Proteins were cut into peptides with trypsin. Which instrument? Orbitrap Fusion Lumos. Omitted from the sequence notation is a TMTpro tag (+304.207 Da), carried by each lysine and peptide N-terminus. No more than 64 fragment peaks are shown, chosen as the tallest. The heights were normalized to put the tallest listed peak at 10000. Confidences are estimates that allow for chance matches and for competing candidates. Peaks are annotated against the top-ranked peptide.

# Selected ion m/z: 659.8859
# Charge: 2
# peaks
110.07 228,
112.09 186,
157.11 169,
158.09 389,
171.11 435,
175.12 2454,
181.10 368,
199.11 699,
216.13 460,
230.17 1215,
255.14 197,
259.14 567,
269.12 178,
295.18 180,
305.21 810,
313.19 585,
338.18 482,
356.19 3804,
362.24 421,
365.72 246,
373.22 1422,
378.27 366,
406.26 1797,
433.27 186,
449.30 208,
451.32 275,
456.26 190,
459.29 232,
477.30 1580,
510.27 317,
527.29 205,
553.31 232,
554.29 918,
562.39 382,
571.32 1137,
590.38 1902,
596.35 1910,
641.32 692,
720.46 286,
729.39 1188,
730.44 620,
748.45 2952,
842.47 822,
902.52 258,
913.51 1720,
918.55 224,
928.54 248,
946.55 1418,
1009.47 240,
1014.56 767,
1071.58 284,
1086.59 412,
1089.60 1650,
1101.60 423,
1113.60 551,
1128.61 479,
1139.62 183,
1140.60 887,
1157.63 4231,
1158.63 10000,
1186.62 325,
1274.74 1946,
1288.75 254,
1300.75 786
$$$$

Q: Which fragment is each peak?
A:
y_1: 175.12
y_3: 373.22
y_5: 571.32
y_7: 729.39
y_8: 842.47
y_9: 913.51
b_1: 406.26
b_2: 477.30
b_3: 590.38
b_5: 748.45
b_7: 946.55
y_1-H2O: 157.11
y_1-NH3: 158.09
y_2-NH3: 259.14
y_3-NH3: 356.19
y_4-H2O: 456.26
y_5-H2O: 553.31
y_5-NH3: 554.29
y_6-NH3: 641.32
b_2-H2O: 459.29
b_5-H2O: 730.44
b_7-H2O: 928.54
a_1: 378.27
a_2: 449.30
a_3: 562.39
a_5: 720.46
a_7: 918.55
int PT-CO: 171.11
int PT-H2O: 181.10
int PT: 199.11
R-NH3 immonium: 112.09
tag ion: 305.21

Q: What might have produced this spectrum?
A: TALASPTPTR
Reliability: secure, 99%

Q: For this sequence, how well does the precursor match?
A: Error in ppm: -0.3 (calculated m/z 659.8861).